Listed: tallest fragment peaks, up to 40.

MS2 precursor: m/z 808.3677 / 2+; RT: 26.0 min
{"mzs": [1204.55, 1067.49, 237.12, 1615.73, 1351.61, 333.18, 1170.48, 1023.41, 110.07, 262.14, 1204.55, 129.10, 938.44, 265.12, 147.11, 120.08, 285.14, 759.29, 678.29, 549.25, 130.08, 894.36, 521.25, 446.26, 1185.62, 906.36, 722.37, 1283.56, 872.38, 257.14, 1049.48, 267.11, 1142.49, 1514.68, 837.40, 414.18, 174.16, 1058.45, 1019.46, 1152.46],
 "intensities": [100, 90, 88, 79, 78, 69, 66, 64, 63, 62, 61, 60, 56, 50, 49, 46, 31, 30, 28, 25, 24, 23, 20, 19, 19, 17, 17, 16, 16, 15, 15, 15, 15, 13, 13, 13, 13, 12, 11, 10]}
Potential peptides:
* TYFHETDEFIADK (confident)
Modifications: none | Calculated monoisotopic mass: 1614.7202 Da | Explained intensity: 88% | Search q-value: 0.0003
Peak identities:
- imm(H), 110.07
- imm(F), 120.08
- y1-H2O, 129.10
- y1-NH3, 130.08
- y1, 147.11
- a2, 237.12
- FH-CO internal, 257.14
- y2, 262.14
- b2, 265.12
- HE internal, 267.11
- FH internal, 285.14
- y3, 333.18
- FHE internal, 414.18
- y4, 446.26
- a4, 521.25
- b4, 549.25
- b5, 678.29
- y6, 722.37
- y7, 837.40
- b7, 894.36
- y8, 938.44
- b8, 1023.41
- y9-H2O, 1049.48
- y9, 1067.49
- a9, 1142.49
- b9-H2O, 1152.46
- b9, 1170.48
- y10, 1204.55
- b10, 1283.56
- y11, 1351.61
- y12, 1514.68
- precursor, 1615.73

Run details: The proteins were cleaved with trypsin.